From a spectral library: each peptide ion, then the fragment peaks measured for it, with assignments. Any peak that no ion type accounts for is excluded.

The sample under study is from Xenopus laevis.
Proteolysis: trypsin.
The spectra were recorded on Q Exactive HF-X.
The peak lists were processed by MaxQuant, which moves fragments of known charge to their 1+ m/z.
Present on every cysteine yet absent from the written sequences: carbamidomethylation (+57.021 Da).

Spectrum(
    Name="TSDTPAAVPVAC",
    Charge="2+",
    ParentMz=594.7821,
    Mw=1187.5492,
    m_z=[133.043, 179.048, 189.087, 240.134, 250.085, 268.165, 270.144, 304.114, 339.202, 341.182, 405.161, 446.206, 545.275, 626.275, 644.290, 725.347, 743.358],
    RelativeIntensity=[15, 100, 8, 30, 95, 30, 5, 9, 17, 7, 6, 59, 8, 11, 8, 9, 19],
    assignment=["C(cam) immonium", "y1", "b2", "int. PAA", "y2", "int. AVP", "int. TPA", "b3", "int. PAAV", "int. TPAA", "b4", "y4", "y5", "b7-H2O", "b7", "b8-H2O", "b8"]
)
Est. probability: 99%

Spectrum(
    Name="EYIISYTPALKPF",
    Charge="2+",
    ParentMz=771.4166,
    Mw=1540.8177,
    m_z=[120.081, 136.076, 169.098, 242.187, 263.139, 265.119, 270.145, 275.104, 282.182, 293.114, 314.209, 388.185, 391.235, 406.199, 410.278, 588.303, 672.407, 1023.556, 1136.643],
    RelativeIntensity=[21, 21, 31, 20, 36, 65, 13, 12, 42, 100, 7, 9, 22, 23, 47, 13, 30, 9, 8],
    assignment=["F immonium", "Y immonium", "int. PA", "int. LK", "y2", "a2", "int. TPA", "b2-H2O", "int. PAL", "b2", "int. IIS", "b3-H2O", "y3", "b3", "int. PALK", "b5-H2O", "y6", "y9", "y10"]
)
Est. probability: 99%